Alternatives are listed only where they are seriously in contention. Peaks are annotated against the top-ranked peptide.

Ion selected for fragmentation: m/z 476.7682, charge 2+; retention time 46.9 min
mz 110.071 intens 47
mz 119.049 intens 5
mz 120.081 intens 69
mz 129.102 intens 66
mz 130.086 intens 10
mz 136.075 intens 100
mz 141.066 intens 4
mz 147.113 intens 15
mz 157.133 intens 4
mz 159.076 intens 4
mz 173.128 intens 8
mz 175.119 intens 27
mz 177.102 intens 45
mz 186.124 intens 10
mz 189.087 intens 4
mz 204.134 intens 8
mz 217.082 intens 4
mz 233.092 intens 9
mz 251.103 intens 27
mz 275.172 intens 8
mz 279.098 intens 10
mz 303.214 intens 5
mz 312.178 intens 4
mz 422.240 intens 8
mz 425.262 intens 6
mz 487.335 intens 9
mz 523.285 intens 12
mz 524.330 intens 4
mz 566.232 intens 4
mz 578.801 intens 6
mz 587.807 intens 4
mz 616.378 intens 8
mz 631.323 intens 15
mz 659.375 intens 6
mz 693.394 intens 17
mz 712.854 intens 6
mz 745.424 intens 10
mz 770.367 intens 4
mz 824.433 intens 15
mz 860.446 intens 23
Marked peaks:
  147.11 y1 +K
  204.13 y2 +G
  275.17 y3 +A
  422.24 y4 +F
  693.39 y7 +SAI
  824.43 y8 +M
  129.10 y1-H2O
  130.09 y1-NH3
  186.12 y2-H2O
  120.08 imm F
Assignment: KMSAIFAGK (0.50); KMSALFAGK (0.50)
These differ only by I and L, which have the same mass.
Precursor neutral mass: 951.522 Da
Further peaks fit a co-eluting peptide: GFYDYSEGKDEEAIKR (4+, m/z 477.48): y1 175.12, y2 303.21, y4 487.34, y5 616.38, y6 745.42, y7 860.45

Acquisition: Digestion enzyme: trypsin. Acquired on Orbitrap Exploris 480 with HCD.